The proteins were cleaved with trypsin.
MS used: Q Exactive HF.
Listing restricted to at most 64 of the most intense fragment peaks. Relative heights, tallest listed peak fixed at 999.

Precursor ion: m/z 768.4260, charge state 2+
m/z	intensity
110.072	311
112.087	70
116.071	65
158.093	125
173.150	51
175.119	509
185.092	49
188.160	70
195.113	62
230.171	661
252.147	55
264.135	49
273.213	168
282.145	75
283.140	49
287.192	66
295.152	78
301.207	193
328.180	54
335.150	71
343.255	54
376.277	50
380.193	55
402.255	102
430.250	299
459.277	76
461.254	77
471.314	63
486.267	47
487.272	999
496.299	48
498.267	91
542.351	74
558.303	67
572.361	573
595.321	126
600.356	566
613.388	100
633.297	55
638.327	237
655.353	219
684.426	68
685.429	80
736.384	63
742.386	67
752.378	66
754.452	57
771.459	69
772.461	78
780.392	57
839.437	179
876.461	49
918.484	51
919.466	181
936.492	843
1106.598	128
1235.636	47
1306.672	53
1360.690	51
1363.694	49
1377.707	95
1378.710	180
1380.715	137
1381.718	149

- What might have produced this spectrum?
  [+229.1629]-AEGIPPSPPGAGTR (high)

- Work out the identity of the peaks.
  112.087 Imm-R-NH3; 158.093 y1-NH3; 175.119 y1; 185.092 int. PS; 195.113 int. PP; 230.171 tag ion; 264.135 int. PPS-H2O; 273.213 a1; 282.145 int. PPS; 283.140 int. PGAG; 301.207 b1; 328.180 y7++; 380.193 int. PPGAG; 402.255 a2; 430.250 b2; 459.277 a3; 487.272 b3; 558.303 y6; 572.361 a4; 600.356 b4; 638.327 y7-NH3; 655.353 y7; 742.386 y8; 839.437 y9; 918.484 y10-H2O; 919.466 y10-NH3; 936.492 y10; 1106.598 y12; 1235.636 y13

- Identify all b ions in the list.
  b1, b2, b3 and b4.

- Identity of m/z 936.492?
  Peak m/z 936.492 -> y10: the last 10 residues (PPSPPGAGTR), charge 1+.